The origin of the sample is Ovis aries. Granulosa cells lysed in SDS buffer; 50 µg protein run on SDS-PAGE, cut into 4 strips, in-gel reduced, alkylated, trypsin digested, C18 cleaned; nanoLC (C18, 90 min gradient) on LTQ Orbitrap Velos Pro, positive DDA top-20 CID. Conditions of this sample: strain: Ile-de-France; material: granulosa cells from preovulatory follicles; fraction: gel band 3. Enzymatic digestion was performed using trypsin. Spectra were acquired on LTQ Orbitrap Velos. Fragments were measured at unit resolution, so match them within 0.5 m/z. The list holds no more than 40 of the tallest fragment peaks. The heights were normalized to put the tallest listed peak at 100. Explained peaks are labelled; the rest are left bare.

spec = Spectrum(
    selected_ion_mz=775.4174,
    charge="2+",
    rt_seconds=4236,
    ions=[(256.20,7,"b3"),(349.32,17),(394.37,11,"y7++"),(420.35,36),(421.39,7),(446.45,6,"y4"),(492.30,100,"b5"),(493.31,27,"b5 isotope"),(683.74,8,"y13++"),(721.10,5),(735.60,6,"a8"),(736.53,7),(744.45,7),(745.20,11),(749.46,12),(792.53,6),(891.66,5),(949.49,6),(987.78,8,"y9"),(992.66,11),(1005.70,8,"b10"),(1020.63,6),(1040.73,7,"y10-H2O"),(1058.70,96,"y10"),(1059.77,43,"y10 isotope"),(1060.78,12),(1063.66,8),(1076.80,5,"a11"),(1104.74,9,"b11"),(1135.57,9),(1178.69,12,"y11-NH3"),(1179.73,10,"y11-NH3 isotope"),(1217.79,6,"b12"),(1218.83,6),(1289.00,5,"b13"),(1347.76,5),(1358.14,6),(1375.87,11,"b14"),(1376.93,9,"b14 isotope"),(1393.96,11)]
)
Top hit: LAAVDATVNQVLASR + a sodium ion in place of a proton (+21.982 Da) (site open) (fairly high)
Protein match: Protein disulfide-isomerase A6 (PDIA6, A0A6P3YI89)